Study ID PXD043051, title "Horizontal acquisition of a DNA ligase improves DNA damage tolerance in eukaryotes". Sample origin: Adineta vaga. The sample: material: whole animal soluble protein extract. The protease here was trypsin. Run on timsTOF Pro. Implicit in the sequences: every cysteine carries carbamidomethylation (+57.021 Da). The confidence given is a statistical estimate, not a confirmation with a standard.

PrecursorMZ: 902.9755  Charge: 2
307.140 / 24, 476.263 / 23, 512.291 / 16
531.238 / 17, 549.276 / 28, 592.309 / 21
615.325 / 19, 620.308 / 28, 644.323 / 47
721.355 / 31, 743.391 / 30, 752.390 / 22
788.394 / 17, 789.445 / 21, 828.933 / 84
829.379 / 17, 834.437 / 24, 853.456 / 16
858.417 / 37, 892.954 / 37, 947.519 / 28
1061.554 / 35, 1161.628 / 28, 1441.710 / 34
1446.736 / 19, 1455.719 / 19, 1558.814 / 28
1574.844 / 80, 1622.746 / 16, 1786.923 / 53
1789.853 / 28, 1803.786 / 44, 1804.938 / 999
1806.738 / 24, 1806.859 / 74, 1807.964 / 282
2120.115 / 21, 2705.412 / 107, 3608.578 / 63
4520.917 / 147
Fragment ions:
  307.140 y2 +CK
  549.276 y4 +IE
  620.308 y5 +A
  721.355 y6 +T
  834.437 y7 +L
  947.519 y8 +L
  1446.736 y13
  1574.844 y14 +K
  531.238 b5
  858.417 b8 +VVE
  1804.938 precursor
Top candidate: TEKGDVVELLTAIECK
Confidence: 0.90
Next best: nothing close
Modified residues: only the fixed ones
Intensity explained: 49%
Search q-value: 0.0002
Order taken from the database: T1-E2, G4-D5, V6-E8, I13-E14, C15-K16